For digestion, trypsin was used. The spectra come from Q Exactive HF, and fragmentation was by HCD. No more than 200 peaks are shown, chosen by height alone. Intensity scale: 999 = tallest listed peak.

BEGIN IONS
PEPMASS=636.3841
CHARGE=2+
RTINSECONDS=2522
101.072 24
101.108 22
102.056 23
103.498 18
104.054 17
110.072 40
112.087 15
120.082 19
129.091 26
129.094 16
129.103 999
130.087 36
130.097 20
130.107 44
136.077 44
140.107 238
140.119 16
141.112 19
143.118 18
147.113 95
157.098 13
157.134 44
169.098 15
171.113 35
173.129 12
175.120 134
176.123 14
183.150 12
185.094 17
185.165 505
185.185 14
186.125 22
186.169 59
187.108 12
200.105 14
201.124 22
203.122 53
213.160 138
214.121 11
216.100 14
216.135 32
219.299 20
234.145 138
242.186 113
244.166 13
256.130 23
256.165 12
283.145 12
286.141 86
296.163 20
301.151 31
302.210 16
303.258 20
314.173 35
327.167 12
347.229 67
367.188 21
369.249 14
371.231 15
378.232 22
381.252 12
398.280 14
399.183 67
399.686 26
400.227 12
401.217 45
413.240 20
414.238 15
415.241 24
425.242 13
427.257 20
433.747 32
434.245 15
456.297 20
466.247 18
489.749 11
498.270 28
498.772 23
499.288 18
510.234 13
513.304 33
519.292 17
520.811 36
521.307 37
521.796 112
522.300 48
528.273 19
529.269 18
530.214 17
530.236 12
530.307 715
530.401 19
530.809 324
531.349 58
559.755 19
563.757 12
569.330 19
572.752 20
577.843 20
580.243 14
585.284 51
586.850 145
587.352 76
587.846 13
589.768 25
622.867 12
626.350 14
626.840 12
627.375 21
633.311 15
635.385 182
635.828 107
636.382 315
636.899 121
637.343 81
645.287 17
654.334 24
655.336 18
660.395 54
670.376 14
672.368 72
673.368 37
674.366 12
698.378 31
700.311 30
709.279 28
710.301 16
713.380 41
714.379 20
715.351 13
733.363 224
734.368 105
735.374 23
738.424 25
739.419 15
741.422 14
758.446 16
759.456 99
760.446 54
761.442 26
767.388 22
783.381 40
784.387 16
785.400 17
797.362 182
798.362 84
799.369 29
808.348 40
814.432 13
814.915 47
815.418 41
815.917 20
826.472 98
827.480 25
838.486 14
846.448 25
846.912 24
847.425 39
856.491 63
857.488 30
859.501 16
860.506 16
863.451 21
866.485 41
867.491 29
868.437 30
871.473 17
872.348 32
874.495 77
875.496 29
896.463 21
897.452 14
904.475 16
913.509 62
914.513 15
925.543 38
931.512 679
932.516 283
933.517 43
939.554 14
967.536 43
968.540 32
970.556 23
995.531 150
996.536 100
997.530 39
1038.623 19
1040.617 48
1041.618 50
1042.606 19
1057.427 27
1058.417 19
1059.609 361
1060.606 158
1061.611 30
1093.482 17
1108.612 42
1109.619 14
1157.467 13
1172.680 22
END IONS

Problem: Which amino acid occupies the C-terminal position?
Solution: K, lysine.

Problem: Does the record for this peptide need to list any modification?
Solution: Yes, modified as follows: propionylation on K8.

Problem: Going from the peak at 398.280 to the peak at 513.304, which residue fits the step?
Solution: The observed gap, 115.024, agrees with the residue mass of aspartate (D), 115.027.

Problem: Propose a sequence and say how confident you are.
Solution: VLKGDVEK[+56.0262]LSK
Match confidence: 90%

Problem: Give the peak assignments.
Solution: {"101.108": "imm. K", "102.056": "imm. E", "129.103": "y(1)-H2O", "130.087": "y(1)-NH3", "130.107": "y(1)-H2O M+1", "147.113": "y(1)", "173.129": "LS-CO internal", "185.165": "a(2)", "186.125": "KG internal", "186.169": "a(2) M+1", "201.124": "LS internal", "213.160": "b(2)", "216.135": "y(2)-H2O", "234.145": "y(2)", "242.186": "LK internal", "296.163": "EK[+56.0262]-H2O internal", "301.151": "KGD internal", "314.173": "EK[+56.0262] internal", "347.229": "y(3)", "371.231": "y(6)-H2O 2+", "381.252": "b(4)-NH3", "398.280": "b(4)", "413.240": "VEK[+56.0262] internal", "414.238": "LKGD internal", "427.257": "EK[+56.0262]L internal", "513.304": "b(5)", "521.307": "y(9)-H2O 2+", "521.796": "y(9)-NH3 2+", "522.300": "y(9)-NH3 2+ M+1", "530.307": "y(9) 2+", "530.809": "y(9) 2+ M+1", "531.349": "y(4)", "577.843": "y(10)-H2O 2+", "586.850": "y(10) 2+", "587.352": "y(10) 2+ M+1", "627.375": "p-H2O 2+", "636.382": "p 2+", "660.395": "y(5)", "741.422": "b(7)", "759.456": "y(6)", "874.495": "y(7)", "875.496": "y(7) M+1", "913.509": "y(8)-H2O", "914.513": "y(8)-H2O M+1", "925.543": "b(8)", "931.512": "y(8)", "932.516": "y(8) M+1", "933.517": "y(8) M+2", "1038.623": "b(9)", "1059.609": "y(9)", "1060.606": "y(9) M+1", "1061.611": "y(9) M+2"}